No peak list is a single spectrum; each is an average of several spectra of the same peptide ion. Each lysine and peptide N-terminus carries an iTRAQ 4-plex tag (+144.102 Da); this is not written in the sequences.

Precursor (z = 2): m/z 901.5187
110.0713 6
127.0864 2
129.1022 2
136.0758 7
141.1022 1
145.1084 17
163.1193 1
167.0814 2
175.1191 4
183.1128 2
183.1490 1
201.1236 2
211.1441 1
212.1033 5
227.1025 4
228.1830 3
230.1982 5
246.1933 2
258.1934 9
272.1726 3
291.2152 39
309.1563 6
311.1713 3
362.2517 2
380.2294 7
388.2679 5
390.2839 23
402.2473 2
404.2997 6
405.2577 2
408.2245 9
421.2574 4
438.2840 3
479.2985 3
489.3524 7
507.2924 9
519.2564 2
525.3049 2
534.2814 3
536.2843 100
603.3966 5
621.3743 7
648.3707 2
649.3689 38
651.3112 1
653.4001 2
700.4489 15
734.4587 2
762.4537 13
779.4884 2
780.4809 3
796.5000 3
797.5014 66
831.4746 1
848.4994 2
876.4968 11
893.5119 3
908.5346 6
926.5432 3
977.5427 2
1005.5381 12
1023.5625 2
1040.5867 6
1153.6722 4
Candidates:
1) LYDLLNEPPNVVK [very high]
Mods: only the fixed ones; Formula: C78[13C]6H136N18[15N]2O23; Theoretical neutral mass: 1801.0229 Da; Share of listed intensity explained: 84%; Bond coverage: 12 of 12
Assignments:
m/z 291.2152: y1
m/z 390.2839: y2
m/z 489.3524: y3
m/z 603.3966: y4
m/z 700.4489: y5
m/z 797.5014: y6
m/z 926.5432: y7
m/z 1040.5867: y8
m/z 1153.6722: y9
m/z 258.1934: b1
m/z 421.2574: b2
m/z 536.2843: b3
m/z 649.3689: b4
m/z 762.4537: b5
m/z 876.4968: b6
m/z 1005.5381: b7
m/z 780.4809: y6-NH3
m/z 908.5346: y7-H2O
m/z 1023.5625: y8-NH3
m/z 230.1982: a1
m/z 621.3743: a4
m/z 734.4587: a5
m/z 848.4994: a6
m/z 977.5427: a7
m/z 212.1033: internal-PN
m/z 227.1025: internal-EP
m/z 309.1563: internal-PPN
m/z 311.1713: internal-PNV
m/z 408.2245: internal-PPNV
m/z 507.2924: internal-PPNVV
m/z 136.0758: imm. Y
m/z 145.1084: cleaved tag

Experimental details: Sample origin: Plasmodium falciparum. Peptide fragmentation: HCD.